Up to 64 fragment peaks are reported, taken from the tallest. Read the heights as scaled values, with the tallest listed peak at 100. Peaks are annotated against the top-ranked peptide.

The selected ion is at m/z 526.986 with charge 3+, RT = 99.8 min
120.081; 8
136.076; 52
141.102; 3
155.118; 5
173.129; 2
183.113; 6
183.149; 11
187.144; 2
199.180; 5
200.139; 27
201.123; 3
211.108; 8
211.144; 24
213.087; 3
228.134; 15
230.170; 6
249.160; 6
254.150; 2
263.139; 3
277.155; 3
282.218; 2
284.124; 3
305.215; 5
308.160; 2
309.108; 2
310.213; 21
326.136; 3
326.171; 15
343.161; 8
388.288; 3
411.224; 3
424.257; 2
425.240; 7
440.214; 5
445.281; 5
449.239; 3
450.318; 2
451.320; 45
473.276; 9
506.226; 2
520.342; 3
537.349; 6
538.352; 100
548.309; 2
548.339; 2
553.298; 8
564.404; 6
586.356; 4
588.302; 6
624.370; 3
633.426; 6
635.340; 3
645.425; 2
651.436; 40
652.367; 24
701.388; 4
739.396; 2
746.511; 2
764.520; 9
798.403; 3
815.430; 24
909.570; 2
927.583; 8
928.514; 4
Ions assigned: [(451.320, "y1+ +K(+304.21)"), (538.352, "y2+ +S"), (651.436, "y3+ +L"), (764.520, "y4+ +L"), (927.583, "y5+ +Y"), (228.134, "b2+ +NL"), (343.161, "b3+ +D"), (440.214, "b4+ +P"), (553.298, "b5+ +L"), (652.367, "b6+ +V"), (815.430, "b7+ +Y"), (928.514, "b8+ +L"), (520.342, "y2-H2O+"), (633.426, "y3-H2O+"), (746.511, "y4-H2O+"), (909.570, "y5-H2O+"), (211.108, "b2-NH3+"), (326.136, "b3-NH3+"), (635.340, "b6-NH3+"), (798.403, "b7-NH3+"), (200.139, "a2+"), (624.370, "a6+"), (173.129, "int(LS-CO)"), (183.113, "int(LS-H2O)"), (183.149, "int(PL-CO)"), (201.123, "int(LS)"), (211.144, "int(PL)"), (213.087, "int(DP)"), (249.160, "int(YL-CO)"), (263.139, "int(VY)"), (277.155, "int(YL)"), (310.213, "int(PLV)"), (326.171, "int(LDP)"), (425.240, "int(DPLV)"), (473.276, "int(PLVY)"), (586.356, "int(PLVYL)"), (136.076, "imm. Y"), (305.215, "intact tag")]
Putative peptide: NLDPLVYLLSK(+304.21)
Match probability: 0.99
Mods: a TMTpro tag on K11 | Share of listed intensity explained: 85% | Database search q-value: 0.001 | Order not fixed by the main ion series: N1-L2

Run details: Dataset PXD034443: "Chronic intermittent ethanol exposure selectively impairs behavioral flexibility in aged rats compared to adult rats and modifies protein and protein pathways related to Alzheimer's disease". This sample is of Rattus norvegicus origin. Experimental condition: material: hippocampus; time: young adult (8 weeks old at start); tmt mix: ethanol gavage and water gavage rats; fraction: 12. For digestion, trypsin was used. Recorded on Q Exactive HF.